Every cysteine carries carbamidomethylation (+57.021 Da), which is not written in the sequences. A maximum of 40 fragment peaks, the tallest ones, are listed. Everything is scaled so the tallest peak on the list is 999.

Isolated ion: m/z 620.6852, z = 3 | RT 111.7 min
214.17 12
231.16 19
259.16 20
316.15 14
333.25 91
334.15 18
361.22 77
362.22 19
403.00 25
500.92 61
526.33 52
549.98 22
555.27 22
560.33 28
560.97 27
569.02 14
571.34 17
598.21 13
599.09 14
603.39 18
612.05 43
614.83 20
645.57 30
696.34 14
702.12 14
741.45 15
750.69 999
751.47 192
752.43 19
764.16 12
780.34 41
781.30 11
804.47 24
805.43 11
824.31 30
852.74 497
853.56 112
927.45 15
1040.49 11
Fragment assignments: y7 at 804.47; y7²⁺ at 403.00; y12²⁺ at 645.57; y14²⁺ +PI at 750.69; y15³⁺ +F at 549.98; y16²⁺ +G at 852.74; b4 at 361.22; a4 at 333.25; b4+i at 362.22; y7+i at 805.43
Call: GVGFPIGITVDPARGKLY (probable)
Modified residues: none
Molecular formula: C87H138N22O23
From protein: Low-density lipoprotein receptor-related protein 2 (LRP2, P98164)
Organism: Homo sapiens
Observed mass: 1859.034 Da
Stretches of unproven order: G1-V2, P5-I6, G7-D11, P12-Y18

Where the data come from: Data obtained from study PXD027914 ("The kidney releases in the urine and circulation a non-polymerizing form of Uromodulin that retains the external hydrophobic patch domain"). Species of origin: Homo sapiens. Proteins were cut into peptides with chymotrypsin. Fragmentation method: CID. MS2 resolution: low (0.5 m/z tolerance).